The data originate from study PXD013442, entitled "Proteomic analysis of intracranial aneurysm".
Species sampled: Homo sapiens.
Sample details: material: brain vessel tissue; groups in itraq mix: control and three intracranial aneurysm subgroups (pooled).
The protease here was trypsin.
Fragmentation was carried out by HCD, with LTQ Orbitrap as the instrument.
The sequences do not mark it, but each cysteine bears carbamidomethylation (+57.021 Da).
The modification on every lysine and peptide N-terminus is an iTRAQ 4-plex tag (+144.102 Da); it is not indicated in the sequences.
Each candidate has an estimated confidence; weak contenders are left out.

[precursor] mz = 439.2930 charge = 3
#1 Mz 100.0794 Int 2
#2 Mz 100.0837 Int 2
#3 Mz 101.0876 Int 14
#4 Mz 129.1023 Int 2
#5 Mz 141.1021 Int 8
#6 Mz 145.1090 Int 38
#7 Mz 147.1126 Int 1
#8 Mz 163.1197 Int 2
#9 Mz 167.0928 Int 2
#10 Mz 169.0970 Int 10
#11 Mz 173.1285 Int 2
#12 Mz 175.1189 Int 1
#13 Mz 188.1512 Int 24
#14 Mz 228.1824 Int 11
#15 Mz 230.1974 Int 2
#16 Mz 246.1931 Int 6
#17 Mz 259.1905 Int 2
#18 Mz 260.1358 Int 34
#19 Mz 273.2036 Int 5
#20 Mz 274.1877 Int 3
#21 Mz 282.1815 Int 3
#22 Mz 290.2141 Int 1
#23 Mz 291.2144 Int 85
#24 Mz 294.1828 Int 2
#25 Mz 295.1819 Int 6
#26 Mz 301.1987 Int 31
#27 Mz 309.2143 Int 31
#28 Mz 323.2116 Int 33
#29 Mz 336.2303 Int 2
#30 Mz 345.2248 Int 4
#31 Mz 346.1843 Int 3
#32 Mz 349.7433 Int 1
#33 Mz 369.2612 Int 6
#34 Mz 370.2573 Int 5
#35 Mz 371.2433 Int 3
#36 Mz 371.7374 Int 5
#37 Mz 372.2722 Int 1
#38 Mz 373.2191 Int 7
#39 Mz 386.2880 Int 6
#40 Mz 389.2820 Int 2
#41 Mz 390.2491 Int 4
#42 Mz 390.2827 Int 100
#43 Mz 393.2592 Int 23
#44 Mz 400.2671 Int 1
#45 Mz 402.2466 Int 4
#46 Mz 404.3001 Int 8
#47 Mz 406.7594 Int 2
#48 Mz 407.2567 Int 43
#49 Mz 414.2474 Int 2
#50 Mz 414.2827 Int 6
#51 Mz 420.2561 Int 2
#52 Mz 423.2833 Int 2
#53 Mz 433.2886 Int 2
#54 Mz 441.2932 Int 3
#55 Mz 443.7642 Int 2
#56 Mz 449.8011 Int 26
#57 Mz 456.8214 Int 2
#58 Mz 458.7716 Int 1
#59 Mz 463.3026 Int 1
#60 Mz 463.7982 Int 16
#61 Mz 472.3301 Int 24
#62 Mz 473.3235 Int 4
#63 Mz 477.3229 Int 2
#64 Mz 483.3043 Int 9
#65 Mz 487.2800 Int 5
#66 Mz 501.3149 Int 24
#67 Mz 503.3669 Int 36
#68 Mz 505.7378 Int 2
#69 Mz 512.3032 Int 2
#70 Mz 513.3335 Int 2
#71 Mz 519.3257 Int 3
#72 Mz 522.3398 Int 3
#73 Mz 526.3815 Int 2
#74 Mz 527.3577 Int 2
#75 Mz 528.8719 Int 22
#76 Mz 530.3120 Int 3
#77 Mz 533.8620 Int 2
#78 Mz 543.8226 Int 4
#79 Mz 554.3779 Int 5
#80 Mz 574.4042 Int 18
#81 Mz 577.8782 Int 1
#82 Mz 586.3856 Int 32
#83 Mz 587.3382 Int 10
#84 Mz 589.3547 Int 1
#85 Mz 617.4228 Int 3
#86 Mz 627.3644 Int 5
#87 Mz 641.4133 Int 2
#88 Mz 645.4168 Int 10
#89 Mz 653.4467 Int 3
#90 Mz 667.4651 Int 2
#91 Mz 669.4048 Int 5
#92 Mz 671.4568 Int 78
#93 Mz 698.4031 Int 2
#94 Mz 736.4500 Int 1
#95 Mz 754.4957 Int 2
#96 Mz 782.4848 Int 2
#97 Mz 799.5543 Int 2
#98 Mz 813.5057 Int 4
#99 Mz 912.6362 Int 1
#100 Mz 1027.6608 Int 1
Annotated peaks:
390.2827 y2
291.2144 y1
671.4568 y5
407.2567 b5²⁺
145.1090 intact tag
503.3669 y3
260.1358 b1
323.2116 b3²⁺
472.3301 y6²⁺
528.8719 y7²⁺
574.4042 y4
463.7982 b6²⁺
645.4168 b3
169.0970 internal PA
141.1021 internal PA-CO
373.2191 b2
386.2880 internal LK
371.7374 b4²⁺
273.2036 y1-H2O
554.3779 internal LKPA
370.2573 internal KP
813.5057 b5
345.2248 a2
274.1877 y1-NH3
282.1815 internal PAI
617.4228 a3
441.2932 internal KPA
513.3335 b7²⁺
336.2303 y5²⁺
433.2886 precursor-H2O³⁺
372.2722 y2-H2O
Peptide: DLKPAIVK (prob. 99%)
Molecular formula: C53[13C]9H110N13[15N]3O14
Theoretical neutral mass: 1314.8600 Da
Precursor error: -2.2 ppm
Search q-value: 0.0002
Measured neutral mass: 1314.857 Da
Residues the ladder does not order: none